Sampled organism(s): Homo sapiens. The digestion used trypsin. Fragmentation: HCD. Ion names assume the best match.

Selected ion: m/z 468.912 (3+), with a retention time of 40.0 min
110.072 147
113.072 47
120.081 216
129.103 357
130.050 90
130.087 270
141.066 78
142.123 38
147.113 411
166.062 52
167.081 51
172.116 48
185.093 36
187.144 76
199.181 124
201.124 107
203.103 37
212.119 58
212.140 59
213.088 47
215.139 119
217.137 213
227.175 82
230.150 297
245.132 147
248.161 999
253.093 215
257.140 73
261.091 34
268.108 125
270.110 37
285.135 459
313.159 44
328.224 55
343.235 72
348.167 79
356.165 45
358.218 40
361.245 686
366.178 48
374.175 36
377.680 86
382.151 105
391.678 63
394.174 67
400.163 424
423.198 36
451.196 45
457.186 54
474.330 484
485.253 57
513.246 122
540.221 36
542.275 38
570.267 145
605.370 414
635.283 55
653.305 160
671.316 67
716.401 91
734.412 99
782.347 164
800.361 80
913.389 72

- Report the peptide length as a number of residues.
  Peptide length = 12 residues.

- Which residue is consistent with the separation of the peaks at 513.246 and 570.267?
  The spacing comes out at 57.021. That corresponds to glycine (G), residue mass 57.021.

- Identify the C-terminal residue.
  Lysine, K.

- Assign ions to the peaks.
  147.113 [y1 +K], 248.161 [y2 +T], 361.245 [y3 +I], 474.330 [y4 +I], 605.370 [y5 +M], 734.412 [y6 +E], 285.135 [b2 +FH], 400.163 [b3 +D], 513.246 [b4 +I], 570.267 [b5 +G], 671.316 [b6 +T], 800.361 [b7 +E], 129.103 [y1-18], 130.087 [y1-17], 230.150 [y2-18], 343.235 [y3-18], 716.401 [y6-18], 382.151 [b3-18], 653.305 [b6-18], 782.347 [b7-18], 391.678 [b7-18^2], 913.389 [b8-18], 257.140 [a2], 485.253 [a4], 542.275 [a5], 187.144 [int(IT-28)], 199.181 [int(II-28)], 215.139 [int(IT)], 217.137 [int(MI-28)], 227.175 [int(II)], 245.132 [int(MI)], 253.093 [int(HD)], 261.091 [int(EM)], 328.224 [int(IIT)], 356.165 [int(EMI-18)], 358.218 [int(MII)], 366.178 [int(HDI)], 374.175 [int(EMI)], 423.198 [int(HDIG)], 110.072 [immonium H], 120.081 [immonium F]

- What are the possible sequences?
  FHDIGTEMIITK 99%

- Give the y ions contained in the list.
  y1, y2, y3, y4, y5 and y6.